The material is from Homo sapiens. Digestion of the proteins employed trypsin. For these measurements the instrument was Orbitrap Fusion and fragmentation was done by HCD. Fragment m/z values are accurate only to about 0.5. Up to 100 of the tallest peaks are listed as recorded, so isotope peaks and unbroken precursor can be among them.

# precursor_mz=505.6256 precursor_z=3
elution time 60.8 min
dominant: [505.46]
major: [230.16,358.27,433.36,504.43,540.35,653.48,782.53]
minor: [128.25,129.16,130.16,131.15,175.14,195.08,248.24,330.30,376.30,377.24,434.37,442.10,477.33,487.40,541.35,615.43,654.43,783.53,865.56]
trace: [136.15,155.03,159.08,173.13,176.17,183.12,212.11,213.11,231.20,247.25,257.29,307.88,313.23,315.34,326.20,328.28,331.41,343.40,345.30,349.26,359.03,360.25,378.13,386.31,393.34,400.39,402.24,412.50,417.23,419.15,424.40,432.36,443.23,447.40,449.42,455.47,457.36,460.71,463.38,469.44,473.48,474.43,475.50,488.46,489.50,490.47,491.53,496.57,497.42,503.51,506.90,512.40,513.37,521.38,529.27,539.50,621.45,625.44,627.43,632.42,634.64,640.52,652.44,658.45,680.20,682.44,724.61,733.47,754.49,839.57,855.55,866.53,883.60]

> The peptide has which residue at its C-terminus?
K = lysine.

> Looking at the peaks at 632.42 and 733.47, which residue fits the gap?
Taking the difference yields 101.05, in agreement with threonine (T), residue mass 101.05.

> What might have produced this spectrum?
[TMT6plex]-FYLETQAGK[TMT6plex]
Match confidence: 99%

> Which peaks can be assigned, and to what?
358.27 y1-H2O, 433.36 y2, 540.35 b2, 653.48 b3, 782.53 b4, 376.30 y1, 615.43 y4-NH3, 654.43 b3 M+1, 541.35 b2 M+1, 783.53 b4 M+1, 487.40 y3-NH3, 434.37 y2 M+1, 865.56 b5-H2O, 442.10 b5++, 136.15 imm Y, 632.42 y4, 883.60 b5, 512.40 a2, 349.26 a1, 625.44 a3, 488.46 y3-NH3 M+1, 733.47 y5, 866.53 b5-H2O M+1

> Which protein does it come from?
Citron Rho-interacting kinase (CIT, O14578), residues 817 to 825.

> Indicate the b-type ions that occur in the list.
b2, b3, b4 and b5.

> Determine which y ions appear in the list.
y1, y2, y4 and y5.

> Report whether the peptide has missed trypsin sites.
The peptide contains none.